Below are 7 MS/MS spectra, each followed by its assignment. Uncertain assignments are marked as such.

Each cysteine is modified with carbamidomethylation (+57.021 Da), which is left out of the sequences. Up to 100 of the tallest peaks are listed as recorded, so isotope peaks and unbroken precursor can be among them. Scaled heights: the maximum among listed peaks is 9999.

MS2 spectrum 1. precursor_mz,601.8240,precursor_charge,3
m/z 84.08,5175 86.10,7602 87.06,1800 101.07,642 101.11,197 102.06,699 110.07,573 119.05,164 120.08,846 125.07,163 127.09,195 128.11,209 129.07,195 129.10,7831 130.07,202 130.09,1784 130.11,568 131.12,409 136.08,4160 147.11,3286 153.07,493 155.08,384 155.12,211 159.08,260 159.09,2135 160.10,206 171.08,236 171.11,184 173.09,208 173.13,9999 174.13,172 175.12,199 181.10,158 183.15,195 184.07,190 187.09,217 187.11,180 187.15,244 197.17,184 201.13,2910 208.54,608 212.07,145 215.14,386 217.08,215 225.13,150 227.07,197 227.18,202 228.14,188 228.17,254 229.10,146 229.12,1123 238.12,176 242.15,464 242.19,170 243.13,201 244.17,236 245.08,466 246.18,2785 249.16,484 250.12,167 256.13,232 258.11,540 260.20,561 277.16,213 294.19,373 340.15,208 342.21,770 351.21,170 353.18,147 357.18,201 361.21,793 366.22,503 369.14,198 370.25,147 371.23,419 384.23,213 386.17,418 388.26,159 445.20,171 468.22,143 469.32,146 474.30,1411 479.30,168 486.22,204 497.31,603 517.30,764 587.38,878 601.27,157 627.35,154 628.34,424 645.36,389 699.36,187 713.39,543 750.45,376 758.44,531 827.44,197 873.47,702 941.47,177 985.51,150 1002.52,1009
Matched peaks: none
Peptide candidates: unknown

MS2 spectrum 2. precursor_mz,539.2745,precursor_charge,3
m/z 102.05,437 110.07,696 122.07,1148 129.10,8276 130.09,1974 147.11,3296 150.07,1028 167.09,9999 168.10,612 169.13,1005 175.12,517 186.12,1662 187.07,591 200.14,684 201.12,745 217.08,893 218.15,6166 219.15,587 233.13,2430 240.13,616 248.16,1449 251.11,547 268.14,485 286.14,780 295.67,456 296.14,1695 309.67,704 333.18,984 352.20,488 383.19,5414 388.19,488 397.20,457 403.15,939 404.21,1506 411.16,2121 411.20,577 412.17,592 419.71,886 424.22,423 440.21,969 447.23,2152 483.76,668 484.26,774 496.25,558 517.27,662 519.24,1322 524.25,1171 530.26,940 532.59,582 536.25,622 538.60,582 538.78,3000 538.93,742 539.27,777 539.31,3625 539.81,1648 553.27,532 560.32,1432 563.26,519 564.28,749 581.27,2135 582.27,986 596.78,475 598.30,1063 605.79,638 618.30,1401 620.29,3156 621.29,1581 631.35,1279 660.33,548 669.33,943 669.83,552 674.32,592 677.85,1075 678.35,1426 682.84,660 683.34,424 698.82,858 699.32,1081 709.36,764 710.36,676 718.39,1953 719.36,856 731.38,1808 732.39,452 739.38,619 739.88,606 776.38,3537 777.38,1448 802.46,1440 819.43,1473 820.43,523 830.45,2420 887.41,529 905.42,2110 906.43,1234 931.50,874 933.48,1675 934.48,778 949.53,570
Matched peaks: none
Peptide candidates: none found

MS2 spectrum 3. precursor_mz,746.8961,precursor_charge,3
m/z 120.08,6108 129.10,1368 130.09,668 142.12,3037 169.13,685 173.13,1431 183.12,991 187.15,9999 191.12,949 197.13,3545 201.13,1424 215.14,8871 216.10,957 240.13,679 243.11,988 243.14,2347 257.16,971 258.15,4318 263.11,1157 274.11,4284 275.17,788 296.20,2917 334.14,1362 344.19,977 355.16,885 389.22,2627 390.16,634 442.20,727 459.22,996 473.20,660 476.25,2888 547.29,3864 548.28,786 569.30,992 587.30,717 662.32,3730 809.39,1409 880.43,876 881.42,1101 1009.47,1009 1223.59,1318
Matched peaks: none
Peptide candidates: unknown

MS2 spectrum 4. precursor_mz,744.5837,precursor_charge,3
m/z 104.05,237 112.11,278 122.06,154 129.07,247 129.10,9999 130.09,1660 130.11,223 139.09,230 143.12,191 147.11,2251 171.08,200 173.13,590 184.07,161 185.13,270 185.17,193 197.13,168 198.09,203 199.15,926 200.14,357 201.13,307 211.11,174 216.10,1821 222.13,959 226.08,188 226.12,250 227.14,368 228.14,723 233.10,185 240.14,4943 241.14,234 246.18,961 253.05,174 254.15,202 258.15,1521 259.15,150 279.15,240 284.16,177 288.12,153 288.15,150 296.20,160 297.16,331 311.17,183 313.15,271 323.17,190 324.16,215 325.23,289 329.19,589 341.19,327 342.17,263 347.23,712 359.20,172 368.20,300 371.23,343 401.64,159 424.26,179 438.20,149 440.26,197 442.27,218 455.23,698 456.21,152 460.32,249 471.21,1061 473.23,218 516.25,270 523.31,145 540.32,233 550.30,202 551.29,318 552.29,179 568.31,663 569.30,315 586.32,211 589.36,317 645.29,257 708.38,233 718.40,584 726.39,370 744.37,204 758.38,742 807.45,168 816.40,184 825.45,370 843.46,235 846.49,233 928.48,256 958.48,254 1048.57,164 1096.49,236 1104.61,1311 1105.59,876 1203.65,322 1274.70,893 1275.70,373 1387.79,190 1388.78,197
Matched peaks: none
Peptide candidates: no peptide assigned

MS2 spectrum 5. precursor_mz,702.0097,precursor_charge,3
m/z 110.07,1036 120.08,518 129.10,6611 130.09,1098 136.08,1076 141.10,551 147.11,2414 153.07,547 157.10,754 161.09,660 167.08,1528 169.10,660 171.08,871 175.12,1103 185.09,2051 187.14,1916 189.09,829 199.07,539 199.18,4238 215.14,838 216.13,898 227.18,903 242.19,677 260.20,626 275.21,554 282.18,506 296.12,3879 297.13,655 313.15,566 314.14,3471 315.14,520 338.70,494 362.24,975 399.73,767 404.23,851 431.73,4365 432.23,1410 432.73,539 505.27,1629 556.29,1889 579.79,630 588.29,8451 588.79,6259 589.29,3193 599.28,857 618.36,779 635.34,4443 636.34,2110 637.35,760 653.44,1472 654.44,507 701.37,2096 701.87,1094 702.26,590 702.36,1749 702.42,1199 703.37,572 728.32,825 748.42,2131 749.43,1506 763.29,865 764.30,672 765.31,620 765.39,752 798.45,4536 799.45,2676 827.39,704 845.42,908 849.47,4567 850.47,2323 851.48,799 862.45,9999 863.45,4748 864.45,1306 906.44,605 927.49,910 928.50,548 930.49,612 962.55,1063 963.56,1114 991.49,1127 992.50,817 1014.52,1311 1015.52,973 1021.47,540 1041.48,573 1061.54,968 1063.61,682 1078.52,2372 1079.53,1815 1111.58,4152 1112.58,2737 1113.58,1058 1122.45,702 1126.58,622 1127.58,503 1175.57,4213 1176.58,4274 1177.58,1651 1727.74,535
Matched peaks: none
Peptide candidates: unknown

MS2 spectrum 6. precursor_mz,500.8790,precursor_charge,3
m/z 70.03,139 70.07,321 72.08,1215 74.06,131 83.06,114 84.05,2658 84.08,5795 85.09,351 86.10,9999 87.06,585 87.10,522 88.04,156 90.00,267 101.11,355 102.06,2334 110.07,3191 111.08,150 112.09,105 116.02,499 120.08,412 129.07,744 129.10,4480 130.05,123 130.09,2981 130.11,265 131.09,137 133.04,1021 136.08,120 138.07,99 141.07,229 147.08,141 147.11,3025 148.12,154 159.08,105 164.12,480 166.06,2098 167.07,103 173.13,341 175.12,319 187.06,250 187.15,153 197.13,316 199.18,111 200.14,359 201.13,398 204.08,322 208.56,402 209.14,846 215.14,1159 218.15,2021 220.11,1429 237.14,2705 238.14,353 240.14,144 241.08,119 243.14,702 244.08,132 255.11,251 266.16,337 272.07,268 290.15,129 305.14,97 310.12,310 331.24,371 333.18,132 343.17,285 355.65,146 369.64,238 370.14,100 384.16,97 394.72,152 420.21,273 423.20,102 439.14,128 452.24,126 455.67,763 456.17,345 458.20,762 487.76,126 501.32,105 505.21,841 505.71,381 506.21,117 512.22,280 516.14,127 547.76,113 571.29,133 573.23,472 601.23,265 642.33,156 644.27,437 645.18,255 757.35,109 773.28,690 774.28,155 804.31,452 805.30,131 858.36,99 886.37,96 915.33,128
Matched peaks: none
Peptide candidates: none found

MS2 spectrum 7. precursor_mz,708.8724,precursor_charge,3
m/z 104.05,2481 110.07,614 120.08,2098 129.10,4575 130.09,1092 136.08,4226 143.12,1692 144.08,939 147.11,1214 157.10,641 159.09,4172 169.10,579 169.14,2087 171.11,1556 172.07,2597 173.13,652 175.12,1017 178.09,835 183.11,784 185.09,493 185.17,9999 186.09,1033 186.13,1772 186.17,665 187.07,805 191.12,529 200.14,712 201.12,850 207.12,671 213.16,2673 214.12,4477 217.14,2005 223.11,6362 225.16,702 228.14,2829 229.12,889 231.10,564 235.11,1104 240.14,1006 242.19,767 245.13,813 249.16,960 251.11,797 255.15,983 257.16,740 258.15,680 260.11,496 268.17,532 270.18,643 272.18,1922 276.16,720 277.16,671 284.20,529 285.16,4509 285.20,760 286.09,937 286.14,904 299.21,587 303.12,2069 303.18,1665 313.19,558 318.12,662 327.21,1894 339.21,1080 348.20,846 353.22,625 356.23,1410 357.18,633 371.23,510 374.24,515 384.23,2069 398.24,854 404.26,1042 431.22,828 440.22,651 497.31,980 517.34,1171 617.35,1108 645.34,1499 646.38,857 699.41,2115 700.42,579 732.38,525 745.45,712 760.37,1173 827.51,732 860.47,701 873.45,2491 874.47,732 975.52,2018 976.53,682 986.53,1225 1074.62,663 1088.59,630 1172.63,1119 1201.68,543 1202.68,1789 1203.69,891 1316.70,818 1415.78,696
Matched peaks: none
Peptide candidates: not identified

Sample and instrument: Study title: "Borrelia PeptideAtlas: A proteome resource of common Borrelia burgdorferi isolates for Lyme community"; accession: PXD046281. The biological source of the sample is Borreliella burgdorferi. Fragment masses are of low resolution, good to about 0.5 m/z.